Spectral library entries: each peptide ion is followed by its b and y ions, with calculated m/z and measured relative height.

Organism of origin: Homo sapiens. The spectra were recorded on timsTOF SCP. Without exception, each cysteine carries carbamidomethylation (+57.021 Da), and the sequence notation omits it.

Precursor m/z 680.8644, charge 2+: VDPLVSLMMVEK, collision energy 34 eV
215.103;54 <b(2)>,
276.155;62 <y(2)>,
375.224;67 <y(3)>,
425.239;100 <b(4)>,
506.264;59 <y(4)>,
524.308;57 <b(5)>,
611.340;58 <b(6)>,
637.305;27 <y(5)>,
750.389;41 <y(6)>,
837.421;40 <y(7)>,
855.464;35 <b(8)>,
936.489;70 <y(8)>,
1049.573;38 <y(9)>,
1146.626;28 <y(10)>

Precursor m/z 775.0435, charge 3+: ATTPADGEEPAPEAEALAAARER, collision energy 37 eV
442.230;29 <b(5)>,
642.339;52 <y(12)²⁺>,
726.384;100 <y(14)²⁺>,
855.426;42 <y(16)²⁺>,
941.451;36 <y(18)²⁺>,
976.969;50 <y(19)²⁺>,
1025.495;82 <y(20)²⁺>

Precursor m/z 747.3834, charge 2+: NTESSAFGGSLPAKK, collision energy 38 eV
345.140;36 <b(3)>,
432.173;100 <b(4)>,
443.298;85 <y(4)>,
590.242;42 <b(6)>,
700.435;61 <y(7)>,
737.310;87 <b(7)>,
757.457;58 <y(8)>,
904.525;45 <y(9)>,
938.385;52 <b(10)>,
975.562;48 <y(10)>,
1062.594;38 <y(11)>

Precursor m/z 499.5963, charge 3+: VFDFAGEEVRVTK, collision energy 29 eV
362.171;52 <b(3)>,
366.224;43 <y(6)²⁺>,
459.256;61 <y(8)²⁺>,
494.775;49 <y(9)²⁺>,
503.330;35 <y(4)>,
509.239;45 <b(4)>,
568.309;35 <y(10)²⁺>,
602.398;28 <y(5)>,
625.822;100 <y(11)²⁺>,
699.357;65 <y(12)²⁺>,
731.441;57 <y(6)>,
860.484;42 <y(7)>,
917.505;76 <y(8)>,
988.542;38 <y(9)>

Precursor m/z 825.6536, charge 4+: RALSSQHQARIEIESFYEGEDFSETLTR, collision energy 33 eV
310.174;46 <y(5)²⁺>,
389.251;46 <y(3)>,
454.738;35 <b(8)²⁺>,
490.298;26 <y(4)>,
549.259;38 <y(9)²⁺>,
577.770;54 <y(10)²⁺>,
619.341;36 <y(5)>,
624.850;51 <b(11)²⁺>,
642.291;41 <y(11)²⁺>,
689.371;33 <b(12)²⁺>,
706.373;45 <y(6)>,
723.823;100 <y(12)²⁺>,
797.357;3 <y(13)²⁺>,
810.434;48 <b(14)²⁺>,
853.441;24 <y(7)>,
853.950;36 <b(15)²⁺>,
927.484;71 <b(16)²⁺>,
968.468;39 <y(8)>,
1009.016;27 <b(17)²⁺>,
1073.537;29 <b(18)²⁺>,
1097.511;20 <y(9)>,
1154.532;18 <y(10)>,
1224.083;29 <b(21)²⁺>

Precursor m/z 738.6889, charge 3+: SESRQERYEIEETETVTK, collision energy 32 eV
448.277;75 <y(4)>,
678.367;63 <y(6)>,
883.895;8 <b(14)²⁺>,
934.419;81 <b(15)²⁺>,
983.953;100 <b(16)²⁺>

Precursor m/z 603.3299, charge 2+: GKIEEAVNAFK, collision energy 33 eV
294.181;32 <y(2)>,
299.208;100 <b(3)>,
365.218;39 <y(3)>,
428.250;33 <b(4)>,
479.261;69 <y(4)>,
557.293;39 <b(5)>,
578.330;46 <y(5)>,
628.330;20 <b(6)>,
649.367;43 <y(6)>,
727.398;74 <b(7)>,
778.409;57 <y(7)>,
841.441;33 <b(8)>,
907.452;45 <y(8)>,
912.479;17 <b(9)>,
1020.536;40 <y(9)>

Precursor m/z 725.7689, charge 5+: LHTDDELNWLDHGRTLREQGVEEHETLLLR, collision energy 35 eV
251.150;100 <b(2)>,
288.203;99 <y(2)>,
401.287;36 <y(3)>,
467.225;72 <b(4)>,
514.371;68 <y(4)>,
615.419;62 <y(5)>,
711.294;64 <b(6)>,
744.461;68 <y(6)>,
938.421;45 <b(8)>

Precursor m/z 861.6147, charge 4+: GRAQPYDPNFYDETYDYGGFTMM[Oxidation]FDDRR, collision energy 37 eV
331.220;24 <y(2)>,
394.688;81 <b(7)²⁺>,
413.226;99 <b(4)>,
443.214;51 <b(8)²⁺>,
500.236;53 <b(9)²⁺>,
573.770;91 <b(10)²⁺>,
646.282;33 <y(10)²⁺>,
655.302;100 <b(11)²⁺>,
673.342;44 <b(6)>,
674.792;43 <y(11)²⁺>,
712.815;31 <b(12)²⁺>,
756.324;42 <y(12)²⁺>,
777.336;34 <b(13)²⁺>,
788.369;75 <b(7)>,
813.837;53 <y(13)²⁺>,
827.860;65 <b(14)²⁺>,
895.369;43 <y(14)²⁺>,
945.893;43 <y(15)²⁺>,
999.464;46 <b(9)>,
1010.414;29 <y(16)²⁺>,
1067.928;45 <y(17)²⁺>,
1146.533;43 <b(10)>,
1149.459;44 <y(18)²⁺>,
1222.994;58 <y(19)²⁺>,
1229.517;43 <b(21)²⁺>,
1280.015;42 <y(20)²⁺>,
1309.596;18 <b(11)>,
1328.541;25 <y(21)²⁺>

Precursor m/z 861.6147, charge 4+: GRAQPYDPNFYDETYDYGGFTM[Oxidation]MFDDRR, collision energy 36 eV
331.220;94 <y(2)>,
413.226;48 <b(4)>,
443.214;58 <b(8)²⁺>,
500.236;100 <b(9)²⁺>,
510.278;65 <b(5)>,
544.237;56 <y(8)²⁺>,
573.770;33 <b(10)²⁺>,
646.282;7 <y(10)²⁺>,
673.342;8 <b(6)>,
674.792;85 <y(11)²⁺>,
756.324;73 <y(12)²⁺>,
777.336;83 <b(13)²⁺>,
788.369;58 <b(7)>,
813.837;69 <y(13)²⁺>,
827.860;88 <b(14)²⁺>,
895.369;54 <y(14)²⁺>,
945.893;98 <y(15)²⁺>,
966.905;53 <b(16)²⁺>,
999.464;82 <b(9)>,
1010.414;85 <y(16)²⁺>,
1048.437;60 <b(17)²⁺>,
1067.928;61 <y(17)²⁺>,
1146.533;27 <b(10)>,
1149.459;69 <y(18)²⁺>,
1222.994;83 <y(19)²⁺>

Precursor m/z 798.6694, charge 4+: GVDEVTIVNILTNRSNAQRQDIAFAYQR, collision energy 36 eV
272.124;100 <b(3)>,
401.167;68 <b(4)>,
500.235;84 <b(5)>,
755.383;69 <y(6)>,
983.495;85 <y(8)>

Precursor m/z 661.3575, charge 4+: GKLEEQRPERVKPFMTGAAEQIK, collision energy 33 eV
260.197;61 <y(2)>,
299.208;50 <b(3)>,
388.255;49 <y(3)>,
409.224;100 <y(8)²⁺>,
428.250;42 <b(4)>,
517.298;37 <y(4)>,
588.335;42 <y(5)>,
659.372;28 <y(6)>,
660.853;65 <y(12)²⁺>,
661.862;90 <b(11)²⁺>,
716.394;38 <y(7)>,
725.910;60 <b(12)²⁺>,
788.437;61 <y(14)²⁺>,
817.441;46 <y(8)>,
841.453;37 <b(7)>,
847.970;76 <b(14)²⁺>,
948.482;39 <y(9)>,
1063.562;42 <b(19)²⁺>,
1128.084;46 <b(20)²⁺>

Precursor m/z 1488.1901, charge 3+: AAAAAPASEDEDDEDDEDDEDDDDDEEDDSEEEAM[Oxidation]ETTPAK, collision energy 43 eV
285.156;48 <b(4)>,
315.203;100 <y(3)>,
356.193;61 <b(5)>,
416.250;34 <y(4)>,
517.298;34 <y(5)>,
524.283;42 <b(7)>,
611.315;22 <b(8)>,
646.341;44 <y(6)>,
740.357;30 <b(9)>,
855.384;46 <b(10)>,
864.413;42 <y(8)>